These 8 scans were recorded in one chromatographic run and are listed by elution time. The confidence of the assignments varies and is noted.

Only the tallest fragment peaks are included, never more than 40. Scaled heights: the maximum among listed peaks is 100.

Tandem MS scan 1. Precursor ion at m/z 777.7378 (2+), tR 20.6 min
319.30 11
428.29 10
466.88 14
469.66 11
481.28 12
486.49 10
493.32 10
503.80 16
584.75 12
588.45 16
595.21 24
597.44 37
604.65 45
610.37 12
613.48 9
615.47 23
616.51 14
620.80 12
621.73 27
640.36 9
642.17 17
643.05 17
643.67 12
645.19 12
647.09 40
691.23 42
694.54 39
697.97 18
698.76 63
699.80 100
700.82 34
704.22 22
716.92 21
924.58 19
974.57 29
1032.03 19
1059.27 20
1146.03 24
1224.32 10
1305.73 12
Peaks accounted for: none made
Putative peptide: no confident match

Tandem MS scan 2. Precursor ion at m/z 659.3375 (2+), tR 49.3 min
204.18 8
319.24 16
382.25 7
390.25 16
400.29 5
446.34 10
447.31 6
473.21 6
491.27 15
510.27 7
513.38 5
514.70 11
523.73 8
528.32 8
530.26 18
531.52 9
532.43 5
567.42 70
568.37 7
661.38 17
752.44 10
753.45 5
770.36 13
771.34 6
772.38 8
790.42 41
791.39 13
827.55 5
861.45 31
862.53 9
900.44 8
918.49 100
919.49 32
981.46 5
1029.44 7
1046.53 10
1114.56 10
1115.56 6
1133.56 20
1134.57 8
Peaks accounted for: none made
Putative peptide: no peptide assigned

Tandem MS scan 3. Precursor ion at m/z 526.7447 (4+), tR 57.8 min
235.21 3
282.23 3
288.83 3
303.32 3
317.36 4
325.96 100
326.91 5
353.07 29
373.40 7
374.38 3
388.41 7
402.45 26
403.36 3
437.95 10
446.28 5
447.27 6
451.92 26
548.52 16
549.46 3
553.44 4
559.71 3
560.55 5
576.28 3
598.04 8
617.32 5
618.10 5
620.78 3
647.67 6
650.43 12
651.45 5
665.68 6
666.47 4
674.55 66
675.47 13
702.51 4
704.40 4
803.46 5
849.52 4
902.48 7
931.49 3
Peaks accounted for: none made
Putative peptide: unknown

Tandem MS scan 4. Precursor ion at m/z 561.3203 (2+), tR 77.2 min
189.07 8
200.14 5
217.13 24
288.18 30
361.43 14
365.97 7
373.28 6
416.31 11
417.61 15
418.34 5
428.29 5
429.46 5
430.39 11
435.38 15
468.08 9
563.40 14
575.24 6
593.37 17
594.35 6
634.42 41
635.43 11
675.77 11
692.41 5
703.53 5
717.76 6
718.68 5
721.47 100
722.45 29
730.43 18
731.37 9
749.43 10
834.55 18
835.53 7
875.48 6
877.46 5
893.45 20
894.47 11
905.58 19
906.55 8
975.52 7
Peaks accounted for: 189.07 [a2], 217.13 [b2], 288.18 [b3], 361.43 [y6(2+)], 373.28 [a4], 416.31 [y3], 563.40 [y4], 634.42 [y5], 635.43 [y5 isotope], 703.53 [y6-H2O], 721.47 [y6], 722.45 [y6 isotope], 834.55 [y7], 835.53 [y7 isotope], 905.58 [y8], 906.55 [y8 isotope], 975.52 [b9]
Putative peptide: SEALSAFLRK [99%]

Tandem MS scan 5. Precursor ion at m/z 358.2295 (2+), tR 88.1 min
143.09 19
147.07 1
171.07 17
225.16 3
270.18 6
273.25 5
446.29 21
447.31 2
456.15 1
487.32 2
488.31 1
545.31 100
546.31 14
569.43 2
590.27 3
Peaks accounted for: 143.09 [a2], 171.07 [b2], 273.25 [y5(2+)], 446.29 [y4], 447.31 [y4 isotope], 545.31 [y5], 546.31 [y5 isotope]
Putative peptide: VAVASLR [55%] or GLGAAAKK [15%] or IGVLGTR [5%]

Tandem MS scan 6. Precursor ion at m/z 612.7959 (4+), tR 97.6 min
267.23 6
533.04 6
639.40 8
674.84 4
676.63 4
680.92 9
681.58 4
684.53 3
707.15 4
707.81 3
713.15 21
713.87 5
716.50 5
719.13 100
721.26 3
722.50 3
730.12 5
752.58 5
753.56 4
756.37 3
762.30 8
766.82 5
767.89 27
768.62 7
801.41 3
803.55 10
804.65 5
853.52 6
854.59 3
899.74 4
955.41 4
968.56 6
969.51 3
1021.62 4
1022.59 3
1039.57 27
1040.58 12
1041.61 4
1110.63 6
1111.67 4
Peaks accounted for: 267.23 [a2], 639.40 [b16-H2O(3+) or b16-NH3(3+)], 680.92 [y18(3+)], 713.15 [y19-H2O(3+) or y19-NH3(3+)], 716.50 [y7], 719.13 [y19(3+)], 730.12 [y13(2+)], 767.89 [y20(3+)], 803.55 [y8], 804.65 [y8 isotope], 853.52 [b7], 854.59 [b7 isotope]
Putative peptide: FFNNQDSHLYEHLSSIGQSPK [85%]

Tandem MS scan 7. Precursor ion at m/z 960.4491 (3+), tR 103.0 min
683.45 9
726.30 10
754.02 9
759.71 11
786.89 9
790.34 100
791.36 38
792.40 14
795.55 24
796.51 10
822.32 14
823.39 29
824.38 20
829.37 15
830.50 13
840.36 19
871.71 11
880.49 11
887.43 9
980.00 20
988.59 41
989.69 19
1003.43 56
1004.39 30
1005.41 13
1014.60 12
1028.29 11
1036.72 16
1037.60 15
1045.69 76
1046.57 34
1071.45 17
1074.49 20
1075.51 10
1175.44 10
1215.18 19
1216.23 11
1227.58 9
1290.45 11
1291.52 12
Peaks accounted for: none made
Putative peptide: no reliable match

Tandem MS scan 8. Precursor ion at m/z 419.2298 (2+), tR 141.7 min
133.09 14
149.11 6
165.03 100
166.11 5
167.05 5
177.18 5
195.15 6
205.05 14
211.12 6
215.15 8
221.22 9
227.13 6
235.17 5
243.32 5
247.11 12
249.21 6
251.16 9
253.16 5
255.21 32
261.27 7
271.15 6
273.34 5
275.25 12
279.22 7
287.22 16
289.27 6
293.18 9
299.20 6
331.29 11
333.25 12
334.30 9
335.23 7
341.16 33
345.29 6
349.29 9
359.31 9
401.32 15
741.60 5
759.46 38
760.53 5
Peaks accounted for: none made
Putative peptide: unidentified

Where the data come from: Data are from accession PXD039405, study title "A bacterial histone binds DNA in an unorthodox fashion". Sample details: organism: Bdellovibrio bacteriovorus; material: cells; extract: sucrose gradient top fraction (soluble cytosolic proteins); method: LTQ Orbitrap Velos, CID, 120 min stepped gradient. Digest: trypsin. For these spectra the fragmentation method was CID. Fragment masses are of low resolution, good to about 0.5 m/z.